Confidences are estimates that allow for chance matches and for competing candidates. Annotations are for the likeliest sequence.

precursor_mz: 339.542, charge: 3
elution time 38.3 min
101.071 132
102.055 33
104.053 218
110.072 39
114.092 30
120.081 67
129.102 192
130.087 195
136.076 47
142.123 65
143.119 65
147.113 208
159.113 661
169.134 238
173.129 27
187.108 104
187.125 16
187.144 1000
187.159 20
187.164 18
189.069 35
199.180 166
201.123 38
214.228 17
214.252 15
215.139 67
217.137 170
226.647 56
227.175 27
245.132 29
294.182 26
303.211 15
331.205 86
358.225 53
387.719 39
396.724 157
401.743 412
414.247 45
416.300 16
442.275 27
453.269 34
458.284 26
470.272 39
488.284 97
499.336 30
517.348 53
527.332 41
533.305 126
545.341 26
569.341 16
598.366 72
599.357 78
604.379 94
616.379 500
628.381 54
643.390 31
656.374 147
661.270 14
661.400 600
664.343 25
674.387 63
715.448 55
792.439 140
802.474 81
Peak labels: 147.113 -> y1+ +K, 545.341 -> y4+ +RLE, 616.379 -> y5+ +A, 715.448 -> y6+ +V, 358.225 -> y6++, 802.474 -> y7+ +S, 401.743 -> y7++, 458.284 -> y8++ +I, 215.139 -> b2+ +TI, 628.381 -> b6+, 129.102 -> y1-H2O+, 130.087 -> y1-NH3+, 527.332 -> y4-H2O+, 598.366 -> y5-H2O+, 599.357 -> y5-NH3+, 187.144 -> a2+, 414.247 -> internal-SVAR, 470.272 -> internal-ARLE, 102.055 -> immonium E
Plausible peptides:
* TISVARLEK (99%)
Modifications: none | Share of listed intensity explained: 43% | Backbone bonds with an ion: 7 of 8 | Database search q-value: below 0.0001 | Neutral mass: 1015.604 Da
Another precursor seems to contribute: ILMGSTLRK, charge 3, m/z 340.21; its peaks: 227.175 -> b2+, 303.211 -> y2+, 416.300 -> y3+, 517.348 -> y4+, 604.379 -> y5+, 661.400 -> y6+, 792.439 -> y7+

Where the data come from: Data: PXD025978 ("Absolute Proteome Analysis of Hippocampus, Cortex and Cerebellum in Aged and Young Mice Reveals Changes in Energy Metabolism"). Biological source: Mus musculus. Digestion of the proteins employed trypsin. MS/MS on Q Exactive HF, fragmentation by HCD.